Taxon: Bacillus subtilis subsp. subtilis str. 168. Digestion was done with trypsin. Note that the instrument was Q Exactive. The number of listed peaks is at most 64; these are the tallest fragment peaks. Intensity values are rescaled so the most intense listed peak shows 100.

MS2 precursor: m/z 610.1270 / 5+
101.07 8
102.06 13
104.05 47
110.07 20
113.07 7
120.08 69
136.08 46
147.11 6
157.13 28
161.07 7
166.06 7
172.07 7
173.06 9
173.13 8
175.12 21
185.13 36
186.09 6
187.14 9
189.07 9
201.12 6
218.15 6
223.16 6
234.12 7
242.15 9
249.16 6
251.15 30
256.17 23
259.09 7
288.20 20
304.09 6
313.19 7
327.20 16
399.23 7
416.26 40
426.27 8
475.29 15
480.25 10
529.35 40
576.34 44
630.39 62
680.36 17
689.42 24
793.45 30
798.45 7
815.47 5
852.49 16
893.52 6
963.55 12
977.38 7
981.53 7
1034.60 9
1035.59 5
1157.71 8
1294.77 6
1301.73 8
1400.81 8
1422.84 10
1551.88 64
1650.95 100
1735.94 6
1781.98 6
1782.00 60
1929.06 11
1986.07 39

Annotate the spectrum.
175.12 [y1 +R] | 288.20 [y2 +I] | 416.26 [y3 +Q] | 529.35 [y4 +L] | 630.39 [y5 +T] | 815.47 [y7 +GQ] | 251.15 [b2 +LH] | 1157.71 [b11] | 1294.77 [b12 +H] | 1422.84 [b13 +Q] | 1551.88 [b14 +E] | 1650.95 [b15 +V] | 1781.98 [b16 +M] | 1929.06 [b17 +F] | 1986.07 [b18 +G] | 399.23 [y3-NH3] | 798.45 [y7-NH3] | 223.16 [a2] | 157.13 [int(IA-CO)] | 161.07 [int(GM-CO)] | 173.06 [int(DG)] | 185.13 [int(IA)] | 186.09 [int(GQ)] | 189.07 [int(GM)] | 242.15 [int(LQ)] | 304.09 [int(GMD)] | 101.07 [imm Q] | 102.06 [imm E] | 104.05 [imm M] | 110.07 [imm H] | 120.08 [imm F]

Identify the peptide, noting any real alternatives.
LHSVRLPGLIAHQEVMFGMDGQTLQIR
Confidence: 0.99

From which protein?
4-hydroxy-tetrahydrodipicolinate reductase (dapB, P42976), residues 206 to 232.

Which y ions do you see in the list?
y1, y2, y3, y4, y5 and y7.

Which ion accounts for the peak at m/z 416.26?
mz=416.26; ion=y3; description=the last 3 residues (QIR), charge 1+